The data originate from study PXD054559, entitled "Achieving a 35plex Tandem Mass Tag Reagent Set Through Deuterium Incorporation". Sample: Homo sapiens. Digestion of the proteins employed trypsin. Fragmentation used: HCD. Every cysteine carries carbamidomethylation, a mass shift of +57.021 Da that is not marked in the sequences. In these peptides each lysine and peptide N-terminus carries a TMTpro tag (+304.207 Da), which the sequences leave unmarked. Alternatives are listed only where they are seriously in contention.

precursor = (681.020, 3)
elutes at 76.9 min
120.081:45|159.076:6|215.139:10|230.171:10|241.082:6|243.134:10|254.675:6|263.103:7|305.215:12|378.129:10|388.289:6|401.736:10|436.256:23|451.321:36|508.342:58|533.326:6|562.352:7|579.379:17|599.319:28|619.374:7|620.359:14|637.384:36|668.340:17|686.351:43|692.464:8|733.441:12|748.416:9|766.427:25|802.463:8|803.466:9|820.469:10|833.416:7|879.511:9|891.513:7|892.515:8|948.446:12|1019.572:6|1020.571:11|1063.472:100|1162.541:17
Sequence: MYSFDDVLEEGK
Estimated confidence: almost certain
Mods: only the fixed ones
Molecular formula: C79[13C]14H143N15[15N]4O29S
Calculated mass: 2040.0371 Da
Backbone bonds with an ion: 11 of 11
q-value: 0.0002
Protein's organism: Homo sapiens
Labelled peaks: 451.32: y1, 508.34: y2, 254.68: y2++, 637.38: y3, 766.43: y4, 879.51: y5, 436.26: b1, 599.32: b2, 686.35: b3, 833.42: b4, 948.45: b5, 1063.47: b6, 1162.54: b7, 619.37: y3-H2O, 620.36: y3-NH3, 748.42: y4-H2O, 668.34: b3-H2O, 215.14: internal LE-CO, 243.13: internal LE, 263.10: internal FD, 378.13: internal FDD, 120.08: imm(F), 305.22: intact tag